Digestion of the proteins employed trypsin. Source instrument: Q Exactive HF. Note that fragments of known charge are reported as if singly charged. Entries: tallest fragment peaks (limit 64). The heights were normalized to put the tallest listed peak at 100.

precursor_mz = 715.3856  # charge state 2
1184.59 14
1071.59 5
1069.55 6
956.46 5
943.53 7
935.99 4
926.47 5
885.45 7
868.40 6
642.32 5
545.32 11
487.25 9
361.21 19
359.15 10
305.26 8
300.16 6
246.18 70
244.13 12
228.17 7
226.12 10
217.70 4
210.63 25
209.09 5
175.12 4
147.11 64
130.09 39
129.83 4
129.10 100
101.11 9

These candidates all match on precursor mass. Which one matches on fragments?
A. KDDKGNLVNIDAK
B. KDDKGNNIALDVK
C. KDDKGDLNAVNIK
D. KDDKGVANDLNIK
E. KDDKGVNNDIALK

B, sequence KDDKGNNIALDVK.

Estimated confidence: 0.99
Annotated peaks:
129.10: y1-H2O
246.18: y2
147.11: y1
130.09: y1-NH3
361.21: y3
1184.59: b11
244.13: b2
545.32: y5
226.12: b2-H2O
359.15: b3
487.25: b4
101.11: a1
885.45: b8
943.53: y9
228.17: y2-H2O
1069.55: b10
300.16: internal ALD
868.40: b8-NH3
956.46: b9
642.32: b12 2+